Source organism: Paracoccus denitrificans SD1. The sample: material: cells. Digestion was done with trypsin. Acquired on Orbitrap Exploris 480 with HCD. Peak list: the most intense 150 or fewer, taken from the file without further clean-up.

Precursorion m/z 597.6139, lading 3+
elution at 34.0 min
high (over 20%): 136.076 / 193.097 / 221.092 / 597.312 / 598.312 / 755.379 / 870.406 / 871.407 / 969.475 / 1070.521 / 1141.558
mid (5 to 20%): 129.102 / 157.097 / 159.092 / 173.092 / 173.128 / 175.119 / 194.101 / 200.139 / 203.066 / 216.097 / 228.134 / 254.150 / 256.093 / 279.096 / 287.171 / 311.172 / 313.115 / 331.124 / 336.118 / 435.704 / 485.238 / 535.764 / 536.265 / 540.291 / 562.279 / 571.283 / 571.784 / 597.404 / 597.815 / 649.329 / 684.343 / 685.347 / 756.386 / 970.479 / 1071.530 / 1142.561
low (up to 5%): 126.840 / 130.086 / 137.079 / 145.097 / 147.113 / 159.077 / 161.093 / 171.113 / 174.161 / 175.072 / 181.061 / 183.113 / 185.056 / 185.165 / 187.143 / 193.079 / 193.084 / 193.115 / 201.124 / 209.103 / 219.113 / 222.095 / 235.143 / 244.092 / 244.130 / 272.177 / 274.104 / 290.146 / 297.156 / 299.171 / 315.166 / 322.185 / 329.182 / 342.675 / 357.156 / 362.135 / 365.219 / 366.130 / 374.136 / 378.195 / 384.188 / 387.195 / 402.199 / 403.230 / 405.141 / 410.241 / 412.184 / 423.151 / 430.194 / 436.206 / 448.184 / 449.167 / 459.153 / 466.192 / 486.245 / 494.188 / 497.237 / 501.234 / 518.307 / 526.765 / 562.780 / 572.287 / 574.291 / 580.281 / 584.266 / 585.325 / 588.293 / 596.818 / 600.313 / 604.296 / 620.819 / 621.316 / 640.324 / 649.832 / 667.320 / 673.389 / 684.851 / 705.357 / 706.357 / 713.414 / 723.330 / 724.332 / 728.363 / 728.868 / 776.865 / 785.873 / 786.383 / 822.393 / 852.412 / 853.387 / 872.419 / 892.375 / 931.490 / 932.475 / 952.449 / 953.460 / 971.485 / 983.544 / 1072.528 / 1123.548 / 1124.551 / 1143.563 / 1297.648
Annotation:
GV-CO internal: 129.102
immonium Y: 136.076
immonium Y iso1: 137.079
AT-CO internal: 145.097
GV internal: 157.097
SA internal: 159.077
VA internal: 171.113
AT internal: 173.092
TV-CO internal: 173.128
DS-CO internal: 175.072
y1: 175.119
TV-H2O internal: 183.113
DS-H2O internal: 185.056
a2: 193.097
y3-H2O²⁺: 193.115
a2 iso1: 194.101
TV internal: 201.124
DS internal: 203.066
SAG internal: 216.097
b2: 221.092
b2 iso1: 222.095
AGV internal: 228.134
DSA-H2O internal: 256.093
DSA internal: 274.104
YD internal: 279.096
y2: 290.146
AGVA internal: 299.171
SAGV internal: 315.166
GVAT internal: 329.182
DSAG internal: 331.124
b3: 336.118
y6²⁺: 342.675
YDS internal: 366.130
y7²⁺: 378.195
y3: 403.230
b4-H2O: 405.141
b4: 423.151
y8²⁺: 435.704
y8²⁺ iso1: 436.206
a5: 466.192
y9²⁺: 485.238
b5: 494.188
y10-H2O²⁺: 526.765
y10²⁺: 535.764
y10²⁺ iso1: 536.265
y4: 540.291
y11-H2O²⁺: 562.279
y11-H2O²⁺ iso1: 562.780
y11²⁺: 571.283
y11²⁺ iso1: 571.784
y11²⁺ iso2: 572.287
y5-NH3: 580.281
y12²⁺: 620.819
y12²⁺ iso1: 621.316
y13-H2O²⁺: 640.324
y13²⁺: 649.329
y13²⁺ iso1: 649.832
y6-NH3: 667.320
y6: 684.343
y6 iso1: 685.347
y15²⁺: 728.363
y15²⁺ iso1: 728.868
y7: 755.379
y7 iso1: 756.386
y16-H2O²⁺: 776.865
y16²⁺: 785.873
y8-NH3: 853.387
y8: 870.406
y8 iso1: 871.407
y9-NH3: 952.449
y9-NH3 iso1: 953.460
y9: 969.475
y9 iso1: 970.479
y9 iso2: 971.485
y10: 1070.521
y10 iso1: 1071.530
y10 iso2: 1072.528
y11-H2O: 1123.548
y11-H2O iso1: 1124.551
y11: 1141.558
y11 iso1: 1142.561
y11 iso2: 1143.563
y13: 1297.648
Possible identities:
#1 GYDSAGVATVDASGHLDR 99%
Theoretical neutral mass: 1789.8231 Da | Share of listed intensity explained: 73% | Backbone bonds with an ion: 15 of 17 | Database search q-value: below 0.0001 | Protein's organism: Paracoccus denitrificans | Order not fixed by the main ion series: G1-Y2, S13-G14